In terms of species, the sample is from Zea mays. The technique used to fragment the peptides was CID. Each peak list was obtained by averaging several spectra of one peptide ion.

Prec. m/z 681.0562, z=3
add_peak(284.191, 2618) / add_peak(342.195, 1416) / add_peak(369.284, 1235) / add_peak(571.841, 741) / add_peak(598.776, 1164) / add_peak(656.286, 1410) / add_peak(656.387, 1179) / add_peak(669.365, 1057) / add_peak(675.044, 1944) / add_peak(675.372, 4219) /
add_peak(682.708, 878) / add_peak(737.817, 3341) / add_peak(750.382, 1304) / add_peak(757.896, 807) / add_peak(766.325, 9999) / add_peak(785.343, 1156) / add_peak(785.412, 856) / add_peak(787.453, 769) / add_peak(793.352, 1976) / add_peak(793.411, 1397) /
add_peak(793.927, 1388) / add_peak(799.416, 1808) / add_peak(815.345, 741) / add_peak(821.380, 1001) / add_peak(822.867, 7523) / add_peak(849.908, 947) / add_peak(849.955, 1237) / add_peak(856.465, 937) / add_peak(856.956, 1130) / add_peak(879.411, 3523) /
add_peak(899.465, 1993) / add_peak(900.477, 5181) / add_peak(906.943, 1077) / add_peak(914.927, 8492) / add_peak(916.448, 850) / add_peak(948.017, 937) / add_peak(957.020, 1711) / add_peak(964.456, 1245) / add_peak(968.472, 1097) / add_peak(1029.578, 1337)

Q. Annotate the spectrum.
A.
ion	m/z
y10	1029.58
y11^2	571.84
y14^2	757.90
y15^2	793.41
y16^2	849.96
y17^2	900.48
y18^2	957.02
b6	656.39
b8	899.47
b15^2	799.42
b18^2	948.02
precursor-18^3	675.04
precursor-17^3	675.37
AVI internal	284.19

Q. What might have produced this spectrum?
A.
1) KLTLAENELKDDGAVIIAK: near certain

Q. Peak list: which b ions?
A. b6, b8, b15 and b18.

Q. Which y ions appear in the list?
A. y10, y11, y14, y15, y16, y17 and y18.

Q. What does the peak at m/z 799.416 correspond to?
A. The signal at m/z 799.416 is annotated b15^2: the first 15 residues (KLTLAENELKDDGAV), charge 2+.